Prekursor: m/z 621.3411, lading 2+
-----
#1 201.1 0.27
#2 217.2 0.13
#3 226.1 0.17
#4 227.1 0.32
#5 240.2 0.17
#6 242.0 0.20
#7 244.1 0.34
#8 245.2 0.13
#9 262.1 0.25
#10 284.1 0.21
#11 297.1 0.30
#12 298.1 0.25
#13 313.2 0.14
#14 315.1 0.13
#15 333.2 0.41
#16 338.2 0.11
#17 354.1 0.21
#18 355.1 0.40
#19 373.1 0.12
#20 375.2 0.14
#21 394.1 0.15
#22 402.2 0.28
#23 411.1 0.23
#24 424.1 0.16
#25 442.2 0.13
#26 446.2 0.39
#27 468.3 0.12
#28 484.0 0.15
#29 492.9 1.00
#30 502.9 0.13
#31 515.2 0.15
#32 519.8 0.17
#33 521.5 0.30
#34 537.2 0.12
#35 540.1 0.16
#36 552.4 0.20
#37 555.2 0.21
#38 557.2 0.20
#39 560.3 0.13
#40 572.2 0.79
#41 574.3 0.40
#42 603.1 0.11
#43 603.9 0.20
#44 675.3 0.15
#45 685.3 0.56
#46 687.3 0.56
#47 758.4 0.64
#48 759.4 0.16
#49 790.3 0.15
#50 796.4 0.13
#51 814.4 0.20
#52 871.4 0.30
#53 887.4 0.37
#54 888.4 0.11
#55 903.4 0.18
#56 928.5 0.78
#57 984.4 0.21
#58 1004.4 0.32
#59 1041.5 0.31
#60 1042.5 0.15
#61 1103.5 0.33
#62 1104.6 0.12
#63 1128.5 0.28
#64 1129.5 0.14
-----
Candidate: LSGPEAIQIADK
Estimated probability: 0.99
Also possible: none
PTMs: none; Theoretical neutral mass: 1240.6663 Da; Share of listed intensity explained: 43%; Backbone bonds with an ion: 10 of 11; Protein: tRNA modification GTPase MnmE (mnmE, P25811); Precursor neutral mass: 1240.668 Da
What each peak is:
mz,ion
492.9,y9^2
758.4,y7
687.3,y6
333.2,y3
355.1,b4
574.3,y5
446.2,y4
887.4,y8
1041.5,y10
1128.5,y11
201.1,b2
262.1,y2
555.2,b6
984.4,y9
557.2,y5-NH3
240.2,b3-H2O
759.4,y7 M+1
1042.5,y10 M+1
1129.5,y11 M+1
796.4,b8
315.1,y3-H2O
537.2,b6-H2O
888.4,y8 M+1

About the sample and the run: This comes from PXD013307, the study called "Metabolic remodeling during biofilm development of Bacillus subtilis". Biological source: Bacillus subtilis subsp. subtilis NCIB 3610 = ATCC 6051 = DSM 10. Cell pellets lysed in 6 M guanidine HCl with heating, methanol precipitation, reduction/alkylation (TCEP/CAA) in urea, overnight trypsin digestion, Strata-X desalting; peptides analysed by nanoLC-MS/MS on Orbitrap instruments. Digestion protease: trypsin. Fragmentation was carried out by HCD. Fragments were measured at unit resolution, so match them within 0.5 m/z.